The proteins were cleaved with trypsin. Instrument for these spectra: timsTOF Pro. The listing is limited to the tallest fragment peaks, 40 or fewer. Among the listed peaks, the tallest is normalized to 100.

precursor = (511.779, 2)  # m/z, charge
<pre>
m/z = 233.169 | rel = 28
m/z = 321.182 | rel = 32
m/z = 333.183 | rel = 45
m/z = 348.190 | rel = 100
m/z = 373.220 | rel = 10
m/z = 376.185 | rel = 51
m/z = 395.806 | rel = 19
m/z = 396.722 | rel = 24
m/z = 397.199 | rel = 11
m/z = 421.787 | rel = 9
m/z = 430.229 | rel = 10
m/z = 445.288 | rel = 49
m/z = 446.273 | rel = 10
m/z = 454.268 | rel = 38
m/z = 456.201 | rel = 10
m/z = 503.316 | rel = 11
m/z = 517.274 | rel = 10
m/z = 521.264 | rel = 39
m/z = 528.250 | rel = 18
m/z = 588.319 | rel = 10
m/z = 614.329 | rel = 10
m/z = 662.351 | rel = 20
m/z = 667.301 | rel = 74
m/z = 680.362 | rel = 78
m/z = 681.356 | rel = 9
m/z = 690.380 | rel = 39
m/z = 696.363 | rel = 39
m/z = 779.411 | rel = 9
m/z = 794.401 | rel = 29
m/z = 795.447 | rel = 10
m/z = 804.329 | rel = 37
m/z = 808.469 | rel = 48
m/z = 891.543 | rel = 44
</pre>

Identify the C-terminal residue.
Lysine, i.e. K.

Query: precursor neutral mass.
The neutral mass is 1021.543 Da, from (m/z − 1.00728) × 2.

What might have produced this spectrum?
DVKSFLDAK, probability 98%

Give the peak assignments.
333.18 → y3
348.19 → internal-SFL
376.19 → internal-FLD
430.23 → b4
454.27 → y8++
662.35 → y6-H2O
680.36 → y6
690.38 → b6
808.47 → y7

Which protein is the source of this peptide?
Caldesmon 1 (CALD1, A0AC11AMB6), residues 469 to 477 (shared; other genes: 1).

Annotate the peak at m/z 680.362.
m/z 680.362 represents y6, namely the last 6 residues (SFLDAK), charge 1+.

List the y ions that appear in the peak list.
y3, y6, y7 and y8.

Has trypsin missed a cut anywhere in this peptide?
The enzyme failed to cut after K3, giving a count of 1.